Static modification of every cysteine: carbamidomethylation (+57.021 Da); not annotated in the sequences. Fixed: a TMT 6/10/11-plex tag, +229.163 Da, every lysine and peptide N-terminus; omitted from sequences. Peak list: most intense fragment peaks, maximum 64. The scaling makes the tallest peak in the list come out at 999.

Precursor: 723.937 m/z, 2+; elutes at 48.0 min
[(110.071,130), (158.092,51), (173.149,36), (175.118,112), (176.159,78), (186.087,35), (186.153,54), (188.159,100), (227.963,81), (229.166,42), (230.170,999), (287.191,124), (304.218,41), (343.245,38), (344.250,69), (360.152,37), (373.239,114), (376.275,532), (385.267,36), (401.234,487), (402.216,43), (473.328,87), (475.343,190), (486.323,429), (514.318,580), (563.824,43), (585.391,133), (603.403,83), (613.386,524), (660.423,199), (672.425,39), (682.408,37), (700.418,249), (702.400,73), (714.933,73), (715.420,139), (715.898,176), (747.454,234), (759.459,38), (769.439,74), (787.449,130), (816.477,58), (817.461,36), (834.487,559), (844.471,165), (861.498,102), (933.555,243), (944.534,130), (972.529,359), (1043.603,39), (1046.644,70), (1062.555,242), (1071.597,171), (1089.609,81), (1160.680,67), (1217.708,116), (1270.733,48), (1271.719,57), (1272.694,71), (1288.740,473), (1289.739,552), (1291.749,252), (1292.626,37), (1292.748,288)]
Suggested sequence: GNLVSSGQVK
Assignment confidence: 99%
Theoretical neutral mass: 1445.8608 Da
Share of listed intensity explained: 68%
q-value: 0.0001
Source protein: Isoleucine--tRNA ligase, cytoplasmic (IleRS, Q8MSW0)
Precursor neutral mass: 1445.859 Da
Marked peaks: [(158.09, "int GQ-28"), (186.09, "int GQ"), (230.17, "cleaved tag"), (287.19, "b1"), (360.15, "int SSGQ"), (373.24, "a2"), (376.28, "y1"), (401.23, "b2"), (475.34, "y2"), (486.32, "a3"), (514.32, "b3"), (585.39, "y3-18"), (603.40, "y3"), (613.39, "b4"), (660.42, "y4"), (672.43, "a5"), (682.41, "b5-18"), (700.42, "b5"), (714.93, "prec-18(2+)"), (715.42, "prec-17(2+)"), (747.45, "y5"), (759.46, "a6"), (769.44, "b6-18"), (787.45, "b6"), (816.48, "y6-18"), (817.46, "y6-17"), (834.49, "y6"), (844.47, "b7"), (933.56, "y7"), (944.53, "a8"), (972.53, "b8"), (1043.60, "a9"), (1046.64, "y8"), (1071.60, "b9"), (1160.68, "y9")]

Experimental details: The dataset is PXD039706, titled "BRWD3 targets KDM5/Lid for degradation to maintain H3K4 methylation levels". The analysed material came from Drosophila melanogaster. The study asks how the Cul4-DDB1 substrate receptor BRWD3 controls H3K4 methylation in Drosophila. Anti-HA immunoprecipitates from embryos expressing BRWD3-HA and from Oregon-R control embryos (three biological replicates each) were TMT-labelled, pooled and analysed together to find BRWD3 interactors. The sample: material: embryos; time: 18-24 h after egg laying; extract: anti-HA immunoprecipitation; mixed conditions: BRWD3-HA IP and Oregon-R control IP, 3 replicates each. Enzymatic digestion was performed using trypsin. The instrument in this experiment was Orbitrap Fusion; ions were fragmented by HCD.